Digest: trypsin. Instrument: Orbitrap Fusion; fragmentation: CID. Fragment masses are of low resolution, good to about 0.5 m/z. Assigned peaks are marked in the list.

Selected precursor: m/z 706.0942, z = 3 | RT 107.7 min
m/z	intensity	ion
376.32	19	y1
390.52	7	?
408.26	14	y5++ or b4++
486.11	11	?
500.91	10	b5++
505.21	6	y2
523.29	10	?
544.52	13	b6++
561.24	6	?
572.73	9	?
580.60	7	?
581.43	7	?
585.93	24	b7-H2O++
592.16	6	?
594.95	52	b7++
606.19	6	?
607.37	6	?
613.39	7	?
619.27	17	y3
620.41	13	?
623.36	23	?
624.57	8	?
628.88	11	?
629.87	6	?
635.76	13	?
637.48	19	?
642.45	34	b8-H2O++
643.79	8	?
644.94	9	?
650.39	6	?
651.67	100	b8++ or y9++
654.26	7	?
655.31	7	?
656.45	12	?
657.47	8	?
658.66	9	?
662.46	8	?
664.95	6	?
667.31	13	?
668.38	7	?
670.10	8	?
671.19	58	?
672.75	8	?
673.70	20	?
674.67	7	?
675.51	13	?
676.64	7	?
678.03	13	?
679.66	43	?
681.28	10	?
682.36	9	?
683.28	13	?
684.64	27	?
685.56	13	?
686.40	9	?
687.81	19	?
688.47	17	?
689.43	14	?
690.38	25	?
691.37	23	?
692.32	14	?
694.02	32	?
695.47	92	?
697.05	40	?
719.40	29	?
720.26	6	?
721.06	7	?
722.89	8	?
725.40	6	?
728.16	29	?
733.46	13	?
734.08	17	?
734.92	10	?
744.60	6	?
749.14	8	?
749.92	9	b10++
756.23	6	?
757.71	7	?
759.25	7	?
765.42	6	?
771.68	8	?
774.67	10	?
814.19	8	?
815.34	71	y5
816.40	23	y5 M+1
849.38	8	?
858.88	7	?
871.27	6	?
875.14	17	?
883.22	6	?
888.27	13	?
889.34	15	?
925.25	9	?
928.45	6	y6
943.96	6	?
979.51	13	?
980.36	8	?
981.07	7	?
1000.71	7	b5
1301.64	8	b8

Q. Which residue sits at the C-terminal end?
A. Lysine (K)

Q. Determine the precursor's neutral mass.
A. Taking the proton mass 1.00728 off the m/z and then multiplying by 3 gives 2115.261 Da.

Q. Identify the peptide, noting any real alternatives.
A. (tmt)-AK(tmt)GVWSTLPVNEK(tmt)
P(correct): 99%